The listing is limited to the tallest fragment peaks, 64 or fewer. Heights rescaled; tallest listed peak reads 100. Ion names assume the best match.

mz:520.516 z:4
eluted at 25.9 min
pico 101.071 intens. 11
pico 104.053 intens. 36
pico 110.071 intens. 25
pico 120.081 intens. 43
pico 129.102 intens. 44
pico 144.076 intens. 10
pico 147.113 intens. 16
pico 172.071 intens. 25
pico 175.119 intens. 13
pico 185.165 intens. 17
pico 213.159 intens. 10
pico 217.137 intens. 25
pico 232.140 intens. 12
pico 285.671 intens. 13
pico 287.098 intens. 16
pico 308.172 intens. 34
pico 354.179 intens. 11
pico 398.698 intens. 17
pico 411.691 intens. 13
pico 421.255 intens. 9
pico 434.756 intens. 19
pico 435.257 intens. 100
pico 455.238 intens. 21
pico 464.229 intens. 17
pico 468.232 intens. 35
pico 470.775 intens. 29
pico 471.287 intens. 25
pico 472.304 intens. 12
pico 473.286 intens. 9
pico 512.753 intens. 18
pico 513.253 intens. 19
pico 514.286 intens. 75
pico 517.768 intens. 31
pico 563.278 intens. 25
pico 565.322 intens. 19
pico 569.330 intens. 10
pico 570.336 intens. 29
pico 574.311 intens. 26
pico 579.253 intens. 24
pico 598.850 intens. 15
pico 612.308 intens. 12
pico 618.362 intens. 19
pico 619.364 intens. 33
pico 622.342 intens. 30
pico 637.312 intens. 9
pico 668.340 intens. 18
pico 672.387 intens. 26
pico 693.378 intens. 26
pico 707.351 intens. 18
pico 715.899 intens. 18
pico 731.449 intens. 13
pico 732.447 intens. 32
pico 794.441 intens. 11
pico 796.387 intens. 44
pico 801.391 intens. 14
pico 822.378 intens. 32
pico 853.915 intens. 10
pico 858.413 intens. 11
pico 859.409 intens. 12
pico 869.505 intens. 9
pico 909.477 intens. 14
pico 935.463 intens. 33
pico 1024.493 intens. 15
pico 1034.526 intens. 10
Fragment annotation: immonium Q = 101.071, immonium M = 104.053, y(1) = 175.119, a(2) = 217.137, y(6)²⁺ = 354.179, y(7)²⁺ = 411.691, y(4) = 464.229, y(8)²⁺ = 468.232, y(9)²⁺ = 517.768, y(10)²⁺ = 574.311, y(5) = 579.253, y(17)³⁺ = 612.308, y(12)²⁺ = 668.340, y(6) = 707.351, b(8) = 801.391, y(7) = 822.378, y(16)²⁺ = 853.915, y(8) = 935.463, y(9) = 1034.526
Likeliest peptide: MIKGEGQGMLVLDKDMSAR
Match confidence: 99%
Elemental formula: C86H151N25O28S3
Theoretical neutral mass: 2078.0323 Da
Protein match: Ferritin (Amuc_1703, B2UM77)
Protein positions: 138-156
Protein's organism: Akkermansia muciniphila
Apparently also in the isolation window: NGDFTDLCAGPHVGR/3 at m/z 520.24, with b(2) = 172.071, y(2) = 232.140, b(3) = 287.098, y(5) = 565.322, y(6) = 622.342, y(7) = 693.378, y(8) = 796.387, y(9) = 909.477, y(10) = 1024.493

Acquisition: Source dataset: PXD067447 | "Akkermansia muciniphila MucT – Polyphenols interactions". Organism(s): Akkermansia muciniphila ATCC BAA-835. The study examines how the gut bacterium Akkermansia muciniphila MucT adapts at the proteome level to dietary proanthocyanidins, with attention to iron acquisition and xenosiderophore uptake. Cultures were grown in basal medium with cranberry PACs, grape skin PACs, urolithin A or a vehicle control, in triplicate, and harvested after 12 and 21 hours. Sample conditions: strain: MucT (ATCC BAA-835); material: cells; medium: basal medium; treatment: vehicle control; time: 21 h. Proteins were subjected to digestion with trypsin. The measurements used Orbitrap Exploris 480 as the mass spectrometer and HCD for fragmentation.